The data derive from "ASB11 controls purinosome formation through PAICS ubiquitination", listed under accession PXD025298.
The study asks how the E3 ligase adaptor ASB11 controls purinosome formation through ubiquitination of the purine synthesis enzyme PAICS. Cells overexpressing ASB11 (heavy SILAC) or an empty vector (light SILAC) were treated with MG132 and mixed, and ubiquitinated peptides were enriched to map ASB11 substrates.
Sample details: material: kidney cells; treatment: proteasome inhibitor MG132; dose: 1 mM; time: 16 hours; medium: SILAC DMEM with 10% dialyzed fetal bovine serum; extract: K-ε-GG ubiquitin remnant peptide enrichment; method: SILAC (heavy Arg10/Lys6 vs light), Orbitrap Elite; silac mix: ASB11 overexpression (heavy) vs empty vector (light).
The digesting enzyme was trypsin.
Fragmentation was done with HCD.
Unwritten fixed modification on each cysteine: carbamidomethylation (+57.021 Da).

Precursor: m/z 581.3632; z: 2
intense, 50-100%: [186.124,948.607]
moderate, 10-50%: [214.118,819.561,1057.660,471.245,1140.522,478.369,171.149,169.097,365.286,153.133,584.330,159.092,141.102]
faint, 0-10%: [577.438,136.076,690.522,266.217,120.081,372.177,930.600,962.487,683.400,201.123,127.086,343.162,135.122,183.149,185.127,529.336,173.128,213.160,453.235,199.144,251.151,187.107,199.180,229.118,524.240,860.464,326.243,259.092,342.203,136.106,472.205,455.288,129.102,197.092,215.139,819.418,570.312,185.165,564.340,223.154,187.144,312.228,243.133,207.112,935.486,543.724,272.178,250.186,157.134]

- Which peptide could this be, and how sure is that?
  {"NVEELVIVLK(+6)": "99%"}

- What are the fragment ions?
  186.124 a2; 948.607 y8; 214.118 b2; 819.561 y7; 471.245 int(VEEL); 478.369 y4; 365.286 y3; 153.133 y1; 577.438 y5; 690.522 y6; 266.217 y2; 372.177 int(EEL); 930.600 y8-H2O; 201.123 int(VE-CO); 343.162 b3; 135.122 y1-H2O; 213.160 int(LV); 229.118 int(VE); 326.243 int(LVI); 259.092 int(EE); 342.203 int(ELV); 136.106 y1-NH3; 472.205 b4; 455.288 int(ELVI); 197.092 b2-NH3; 215.139 int(EL-CO); 185.165 int(LV-CO); 312.228 int(VIV); 243.133 int(EL)